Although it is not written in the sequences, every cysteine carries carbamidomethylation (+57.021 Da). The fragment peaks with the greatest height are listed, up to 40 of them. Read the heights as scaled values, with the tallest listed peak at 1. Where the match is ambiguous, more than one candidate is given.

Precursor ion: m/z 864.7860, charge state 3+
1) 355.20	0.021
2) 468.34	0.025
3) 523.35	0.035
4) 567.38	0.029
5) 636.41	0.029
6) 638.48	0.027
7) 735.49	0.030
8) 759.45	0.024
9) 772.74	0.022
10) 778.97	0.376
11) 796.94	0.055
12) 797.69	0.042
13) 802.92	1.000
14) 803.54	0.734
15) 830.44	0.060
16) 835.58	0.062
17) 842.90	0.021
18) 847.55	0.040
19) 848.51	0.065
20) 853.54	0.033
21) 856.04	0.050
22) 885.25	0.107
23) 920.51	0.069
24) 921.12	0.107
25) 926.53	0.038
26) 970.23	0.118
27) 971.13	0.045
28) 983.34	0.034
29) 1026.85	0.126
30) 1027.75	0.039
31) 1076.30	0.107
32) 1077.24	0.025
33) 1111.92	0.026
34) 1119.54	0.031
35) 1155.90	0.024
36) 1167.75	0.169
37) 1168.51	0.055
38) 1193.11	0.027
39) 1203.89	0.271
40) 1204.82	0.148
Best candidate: SVPSAVLVAVNTEDDREVSQHIAR
Chance of being right: 90%
Monoisotopic mass: 2591.3303 Da
Mass error: +2.2 ppm
Matched intensity: 45%
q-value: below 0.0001
Measured neutral mass: 2591.336 Da
Explained peaks:
1) 355.20	0.021 "unassigned"
2) 468.34	0.025 "unassigned"
3) 523.35	0.035 "b6-H2O"
4) 567.38	0.029 "unassigned"
5) 636.41	0.029 "b7-H2O"
6) 638.48	0.027 "unassigned"
7) 735.49	0.030 "unassigned"
8) 759.45	0.024 "unassigned"
9) 772.74	0.022 "unassigned"
10) 778.97	0.376 "unassigned"
11) 796.94	0.055 "unassigned"
12) 797.69	0.042 "unassigned"
13) 802.92	1.000 "y22(3+)"
14) 803.54	0.734 "unassigned"
15) 830.44	0.060 "unassigned"
16) 835.58	0.062 "y14(2+)"
17) 842.90	0.021 "unassigned"
18) 847.55	0.040 "unassigned"
19) 848.51	0.065 "unassigned"
20) 853.54	0.033 "unassigned"
21) 856.04	0.050 "unassigned"
22) 885.25	0.107 "y15(2+)"
23) 920.51	0.069 "y16(2+)"
24) 921.12	0.107 "unassigned"
25) 926.53	0.038 "unassigned"
26) 970.23	0.118 "y17(2+)"
27) 971.13	0.045 "unassigned"
28) 983.34	0.034 "unassigned"
29) 1026.85	0.126 "y18(2+)"
30) 1027.75	0.039 "unassigned"
31) 1076.30	0.107 "y19(2+)"
32) 1077.24	0.025 "unassigned"
33) 1111.92	0.026 "y20(2+)"
34) 1119.54	0.031 "unassigned"
35) 1155.90	0.024 "unassigned"
36) 1167.75	0.169 "unassigned"
37) 1168.51	0.055 "unassigned"
38) 1193.11	0.027 "unassigned"
39) 1203.89	0.271 "y22(2+)"
40) 1204.82	0.148 "unassigned"

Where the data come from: The sample was prepared from Cutibacterium granulosum DSM 20700. The sample was digested using trypsin. These are CID spectra acquired on Orbitrap Fusion Lumos. Fragment tolerance: 0.5 m/z.